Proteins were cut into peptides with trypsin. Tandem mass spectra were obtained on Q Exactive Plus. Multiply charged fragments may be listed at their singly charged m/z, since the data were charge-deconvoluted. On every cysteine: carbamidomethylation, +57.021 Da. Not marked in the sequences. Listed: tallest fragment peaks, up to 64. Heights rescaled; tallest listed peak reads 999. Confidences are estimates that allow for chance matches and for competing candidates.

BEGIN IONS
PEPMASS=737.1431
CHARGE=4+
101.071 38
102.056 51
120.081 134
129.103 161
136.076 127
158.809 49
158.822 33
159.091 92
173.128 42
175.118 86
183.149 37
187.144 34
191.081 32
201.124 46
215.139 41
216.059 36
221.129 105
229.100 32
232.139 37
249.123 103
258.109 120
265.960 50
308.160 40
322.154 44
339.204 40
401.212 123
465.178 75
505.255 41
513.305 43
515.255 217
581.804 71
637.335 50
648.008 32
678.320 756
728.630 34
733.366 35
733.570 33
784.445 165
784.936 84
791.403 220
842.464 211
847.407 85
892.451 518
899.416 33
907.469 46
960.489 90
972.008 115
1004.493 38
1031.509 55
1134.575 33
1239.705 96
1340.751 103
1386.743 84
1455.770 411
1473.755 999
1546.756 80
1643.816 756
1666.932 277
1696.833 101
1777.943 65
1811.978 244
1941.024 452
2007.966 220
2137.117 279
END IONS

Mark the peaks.
101.071 (immonium Q) | 102.056 (immonium E) | 136.076 (immonium Y) | 173.128 (internal IS-CO) | 175.118 (y1) | 187.144 (internal IT-CO) | 201.124 (internal IS) | 215.139 (internal IT) | 249.123 (y4-H2O 2+) | 258.109 (internal EQ) | 339.204 (internal PLQ) | 401.212 (y3) | 515.255 (y4) | 637.335 (b11 2+) | 678.320 (y5) | 791.403 (y6) | 842.464 (b15 2+) | 892.451 (y7) | 1134.575 (y9) | 1386.743 (b12) | 1455.770 (b13-H2O) | 1811.978 (b16) | 1941.024 (b17) | 2137.117 (b19-H2O)

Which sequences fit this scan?
KIEQDTDTKITISPLQELTLYNPER, secure, 99%